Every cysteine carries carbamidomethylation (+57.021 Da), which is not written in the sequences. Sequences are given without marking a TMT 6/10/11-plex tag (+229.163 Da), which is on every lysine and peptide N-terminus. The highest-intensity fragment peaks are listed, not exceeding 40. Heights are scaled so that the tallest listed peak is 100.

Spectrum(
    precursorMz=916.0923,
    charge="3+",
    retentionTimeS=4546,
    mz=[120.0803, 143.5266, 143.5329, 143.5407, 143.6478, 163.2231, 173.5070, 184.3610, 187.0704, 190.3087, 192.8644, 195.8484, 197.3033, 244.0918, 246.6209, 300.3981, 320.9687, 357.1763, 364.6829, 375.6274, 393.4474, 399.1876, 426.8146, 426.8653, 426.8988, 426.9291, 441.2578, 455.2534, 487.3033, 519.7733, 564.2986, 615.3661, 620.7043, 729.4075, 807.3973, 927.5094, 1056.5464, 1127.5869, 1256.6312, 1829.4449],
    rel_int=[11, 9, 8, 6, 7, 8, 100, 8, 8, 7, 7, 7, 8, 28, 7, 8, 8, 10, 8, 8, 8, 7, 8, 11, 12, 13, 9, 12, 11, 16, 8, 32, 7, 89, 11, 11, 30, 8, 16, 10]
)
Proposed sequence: SLGQNPTEAELQDMINEVDADGNG [highly likely, 90%]
Mods: only the fixed ones | Calculated mass: 2745.2602 Da | Share of listed intensity explained: 41% | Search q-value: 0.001 | From protein: Calmodulin-1 (CALM1, P0DP23) | Termini: one end was not made by the enzyme
Explained peaks: b3 (487.3033), b4 (615.3661), b5 (729.4075), b7 (927.5094), b8 (1056.5464), b9 (1127.5869), b10 (1256.6312), ADG internal (244.0918), LQD internal (357.1763), PTEA internal (399.1876)

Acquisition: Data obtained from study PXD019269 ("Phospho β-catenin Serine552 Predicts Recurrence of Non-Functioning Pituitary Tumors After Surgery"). Source organism: Homo sapiens. The sample: material: pituitary tumour tissue; clinical group: non-functioning pituitary tumour; extract: TiO2 phosphopeptide enrichment; tmt channels: non-invasive/non-recurrent (126), invasive (127, 129), recurrent (130); fraction: bRPLC fraction 7. The proteins were cleaved with trypsin. For these measurements the instrument was LTQ Orbitrap and fragmentation was done by HCD.